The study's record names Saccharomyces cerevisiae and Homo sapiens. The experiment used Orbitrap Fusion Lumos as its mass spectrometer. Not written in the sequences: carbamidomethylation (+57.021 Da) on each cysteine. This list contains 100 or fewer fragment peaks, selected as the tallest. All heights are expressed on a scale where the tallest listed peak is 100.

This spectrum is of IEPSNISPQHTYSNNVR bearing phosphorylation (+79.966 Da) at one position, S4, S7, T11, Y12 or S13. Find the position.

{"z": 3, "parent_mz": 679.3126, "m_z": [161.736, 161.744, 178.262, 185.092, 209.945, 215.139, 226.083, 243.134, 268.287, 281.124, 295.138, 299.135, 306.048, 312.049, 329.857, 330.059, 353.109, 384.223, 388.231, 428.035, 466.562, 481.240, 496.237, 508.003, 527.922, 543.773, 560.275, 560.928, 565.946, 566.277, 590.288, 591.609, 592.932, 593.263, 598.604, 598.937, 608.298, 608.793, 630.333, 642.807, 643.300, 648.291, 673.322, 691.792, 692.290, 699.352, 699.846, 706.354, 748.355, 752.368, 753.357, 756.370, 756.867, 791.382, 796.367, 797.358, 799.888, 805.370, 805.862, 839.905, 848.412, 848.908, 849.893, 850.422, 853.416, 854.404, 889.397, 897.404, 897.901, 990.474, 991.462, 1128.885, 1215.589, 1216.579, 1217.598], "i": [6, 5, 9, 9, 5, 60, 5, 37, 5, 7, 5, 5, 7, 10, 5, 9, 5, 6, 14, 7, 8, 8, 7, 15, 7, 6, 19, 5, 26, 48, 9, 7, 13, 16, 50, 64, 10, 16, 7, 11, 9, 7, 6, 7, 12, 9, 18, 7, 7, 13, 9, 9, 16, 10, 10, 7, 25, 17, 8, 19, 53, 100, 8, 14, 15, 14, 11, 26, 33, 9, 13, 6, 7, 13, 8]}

IEPSNIS[Phospho]PQHTYSNNVR, with S7 as the site. Modification at S7 explains y11++ at 691.792, y12++ at 748.355 and y13++ at 805.370; modification at S4 does not. Modification at S7 explains y10++ at 608.298, y7 at 853.416 and y8 at 990.474; modification at T11 does not. S7 accounts for y10++ at 608.298, y6 at 752.368 and y7 at 853.416, which Y12 cannot do.

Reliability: 99%
Matched peaks: 848.908 y15-H3PO4++ M+1; 598.937 y15+++ M+1; 215.139 a2; 848.412 y15-H3PO4++; 598.604 y15+++; 243.134 b2; 897.901 y15++ M+1; 897.404 y15++; 799.888 y14-H3PO4++; 805.370 y13++; 756.867 y13-H3PO4++ M+1; 853.416 y7; 388.231 y3; 854.404 y7 M+1; 752.368 y6; 608.298 y10++; 796.367 y13-H2O++; 756.370 y13-H3PO4++; 699.352 y12-H3PO4++; 990.474 y8; 805.862 y13++ M+1; 281.124 int. PSN-H2O; 691.792 y11++; 748.355 y12++; 1215.589 y10; 673.322 prec-H2O+++; 299.135 int. PSN